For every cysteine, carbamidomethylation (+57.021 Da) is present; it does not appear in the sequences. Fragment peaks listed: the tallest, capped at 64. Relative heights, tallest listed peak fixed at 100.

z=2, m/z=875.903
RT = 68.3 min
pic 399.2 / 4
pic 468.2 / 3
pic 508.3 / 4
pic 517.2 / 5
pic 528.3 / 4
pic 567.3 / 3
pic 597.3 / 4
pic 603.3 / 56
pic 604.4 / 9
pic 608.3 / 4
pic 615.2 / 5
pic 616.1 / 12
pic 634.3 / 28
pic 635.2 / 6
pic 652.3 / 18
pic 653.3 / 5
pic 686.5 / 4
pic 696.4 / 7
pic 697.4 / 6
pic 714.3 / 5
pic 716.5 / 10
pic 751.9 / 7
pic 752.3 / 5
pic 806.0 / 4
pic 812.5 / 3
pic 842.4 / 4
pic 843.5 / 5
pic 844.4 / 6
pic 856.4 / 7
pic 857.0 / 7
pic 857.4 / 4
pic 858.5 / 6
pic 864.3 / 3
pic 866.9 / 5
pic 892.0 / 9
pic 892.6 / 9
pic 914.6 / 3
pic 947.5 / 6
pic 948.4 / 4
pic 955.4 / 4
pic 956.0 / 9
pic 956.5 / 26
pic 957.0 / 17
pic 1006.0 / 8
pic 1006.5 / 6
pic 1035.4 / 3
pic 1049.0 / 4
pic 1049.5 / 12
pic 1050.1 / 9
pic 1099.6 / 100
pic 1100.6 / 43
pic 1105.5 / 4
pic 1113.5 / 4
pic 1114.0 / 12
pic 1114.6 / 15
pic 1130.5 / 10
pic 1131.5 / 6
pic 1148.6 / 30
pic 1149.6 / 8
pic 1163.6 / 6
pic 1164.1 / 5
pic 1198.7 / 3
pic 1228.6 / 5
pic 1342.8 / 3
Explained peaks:
- 603.3: y5
- 716.5: y6 +I
- 844.4: y7 +Q
- 1099.6: y10 +PSA
- 1198.7: y11 +V
- 1342.8: y13 +GS
- 751.9: y14^2 +C
- 652.3: b6
- 1035.4: b10
- 1148.6: b11 +I
- 634.3: b6-18
- 1130.5: b11-18
- 1228.6: b12-17
- 604.4: y5 M+1
- 635.2: b6-18 M+1
- 653.3: b6 M+1
- 1100.6: y10 M+1
- 1149.6: b11 M+1
Assignment: TFCGSVPSAQIPSEDR - probable
Modifications: only the fixed ones
Elemental formula: C73H115N21O27S
Intensity explained: 54%
Observed mass: 1749.791 Da

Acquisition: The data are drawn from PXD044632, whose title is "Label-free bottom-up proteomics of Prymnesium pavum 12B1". The sample was sourced from Prymnesium parvum. Conditions of this sample: strain: 12B1; material: lyophilized cell pellet; extract: tryptic peptides (urea/SDS lysate). Proteolysis was carried out with trypsin. Measured on Orbitrap Fusion (CID). Expect fragment mass errors of up to 0.5 m/z.